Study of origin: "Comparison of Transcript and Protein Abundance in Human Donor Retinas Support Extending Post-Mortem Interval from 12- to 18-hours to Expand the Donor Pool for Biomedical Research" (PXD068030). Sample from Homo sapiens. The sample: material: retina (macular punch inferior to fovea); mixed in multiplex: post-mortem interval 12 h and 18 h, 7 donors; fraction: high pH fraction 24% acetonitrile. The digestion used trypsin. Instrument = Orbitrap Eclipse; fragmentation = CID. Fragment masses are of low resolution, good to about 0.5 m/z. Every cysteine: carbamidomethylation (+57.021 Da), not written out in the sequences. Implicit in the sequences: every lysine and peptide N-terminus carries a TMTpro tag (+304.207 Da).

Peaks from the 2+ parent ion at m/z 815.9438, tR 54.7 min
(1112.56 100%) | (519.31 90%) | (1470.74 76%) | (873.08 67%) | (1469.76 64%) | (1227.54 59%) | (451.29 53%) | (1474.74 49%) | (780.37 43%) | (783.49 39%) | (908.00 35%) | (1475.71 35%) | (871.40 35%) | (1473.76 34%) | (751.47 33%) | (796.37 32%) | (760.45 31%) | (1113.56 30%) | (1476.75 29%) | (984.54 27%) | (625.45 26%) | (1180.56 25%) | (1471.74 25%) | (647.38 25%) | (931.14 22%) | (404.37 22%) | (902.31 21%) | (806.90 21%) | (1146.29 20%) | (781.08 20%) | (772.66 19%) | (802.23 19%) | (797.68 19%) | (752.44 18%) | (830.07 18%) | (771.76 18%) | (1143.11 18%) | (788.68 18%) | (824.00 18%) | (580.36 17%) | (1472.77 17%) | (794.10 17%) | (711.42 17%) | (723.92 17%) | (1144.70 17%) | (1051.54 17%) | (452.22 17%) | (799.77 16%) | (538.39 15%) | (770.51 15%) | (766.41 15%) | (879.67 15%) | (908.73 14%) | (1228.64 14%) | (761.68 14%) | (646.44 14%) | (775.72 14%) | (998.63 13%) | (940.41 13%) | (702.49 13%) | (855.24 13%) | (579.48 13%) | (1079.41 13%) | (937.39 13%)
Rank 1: VDGALCMEK
Posterior probability: 0.99
Modifications: only the fixed ones | Chemical formula: C57[13C]14H121N13[15N]4O21S2 | Monoisotopic mass: 1629.8715 Da | Error: +0.9 ppm | Share of listed intensity explained: 35% | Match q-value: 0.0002 | Taxon: Homo sapiens | Precursor neutral mass: 1629.873 Da | Order not shown by the fragments: G3-A4
Ion assignments: b1 at 404.37; y1 at 451.29; y1 iso1 at 452.22; b2 at 519.31; y2 at 580.36; b4 at 647.38; y3 at 711.42; b5 at 760.45; p-H2O²⁺ at 806.90; y4 at 871.40; y5 at 984.54; b7 at 1051.54; y7 at 1112.56; y7 iso1 at 1113.56; b8 at 1180.56; y8 at 1227.54; y8 iso1 at 1228.64